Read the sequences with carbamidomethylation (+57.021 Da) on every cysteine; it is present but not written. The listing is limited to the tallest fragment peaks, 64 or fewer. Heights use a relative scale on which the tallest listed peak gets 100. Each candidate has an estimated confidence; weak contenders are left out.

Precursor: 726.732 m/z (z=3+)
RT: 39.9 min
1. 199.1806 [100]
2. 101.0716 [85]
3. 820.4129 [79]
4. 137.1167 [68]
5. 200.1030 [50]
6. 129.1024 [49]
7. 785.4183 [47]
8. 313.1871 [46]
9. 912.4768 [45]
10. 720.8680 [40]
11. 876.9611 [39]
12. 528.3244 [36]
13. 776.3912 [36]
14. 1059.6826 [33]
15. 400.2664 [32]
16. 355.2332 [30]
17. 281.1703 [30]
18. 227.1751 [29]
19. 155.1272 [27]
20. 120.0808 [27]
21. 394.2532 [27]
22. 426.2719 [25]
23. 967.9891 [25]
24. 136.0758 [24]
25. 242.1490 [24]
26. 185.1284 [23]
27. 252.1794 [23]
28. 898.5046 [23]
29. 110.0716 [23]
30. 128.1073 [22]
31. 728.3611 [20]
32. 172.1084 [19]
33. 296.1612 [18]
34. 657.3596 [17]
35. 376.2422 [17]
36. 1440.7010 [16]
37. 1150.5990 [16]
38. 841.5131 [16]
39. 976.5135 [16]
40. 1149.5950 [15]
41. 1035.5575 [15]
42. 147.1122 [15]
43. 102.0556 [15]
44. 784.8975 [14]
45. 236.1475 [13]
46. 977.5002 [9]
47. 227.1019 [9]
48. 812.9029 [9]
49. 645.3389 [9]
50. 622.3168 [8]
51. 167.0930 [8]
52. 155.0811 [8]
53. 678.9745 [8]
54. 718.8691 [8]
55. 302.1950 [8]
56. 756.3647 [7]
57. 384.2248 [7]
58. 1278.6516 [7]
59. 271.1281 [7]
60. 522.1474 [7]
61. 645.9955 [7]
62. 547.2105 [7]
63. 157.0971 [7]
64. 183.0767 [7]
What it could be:
#1 LLQALAQYQNHLQEQPRK | 0.99
Matched intensity: 68%
Bonds covered: 14 of 17
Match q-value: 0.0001
From protein: Myb-binding protein 1A (MYBBP1A, Q9BQG0)
Protein positions: 162-179
Organism: Homo sapiens
Observed mass: 2177.174 Da
Stretches of unproven order: Y8-Q9, P16-R17
Peaks accounted for:
a2	199.18
immonium Q	101.07
y13 2+	820.41
internal QA	200.10
y1-H2O	129.10
y6	785.42
internal LQA	313.19
y15 2+	912.48
y11 2+	720.87
y14 2+	876.96
y4	528.32
y12-NH3 2+	776.39
y3	400.27
b3	355.23
b2	227.18
b4	426.27
y16-NH3 2+	967.99
immonium Y	136.08
internal LQ	242.15
internal AL	185.13
y7	898.50
immonium H	110.07
internal QA-CO	172.11
y5	657.36
y9 isotope	1150.60
y16 2+	976.51
y9	1149.60
y8	1035.56
y1	147.11
immonium E	102.06
y12 2+	784.90
internal QALA	384.22

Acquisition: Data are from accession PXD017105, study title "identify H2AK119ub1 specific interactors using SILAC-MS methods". Taxonomy: Homo sapiens. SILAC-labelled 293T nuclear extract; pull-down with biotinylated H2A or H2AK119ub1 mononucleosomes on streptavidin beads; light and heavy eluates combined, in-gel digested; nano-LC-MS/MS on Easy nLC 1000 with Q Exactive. The sample: strain: HEK293T; material: nuclear extract pull-down; extract: mononucleosome pull-down, in-gel digest; bait: H2AK119ub1 mononucleosome and unmodified H2A mononucleosome mixed. Digestion was done with trypsin. The instrument was Q Exactive, and the fragmentation method was HCD.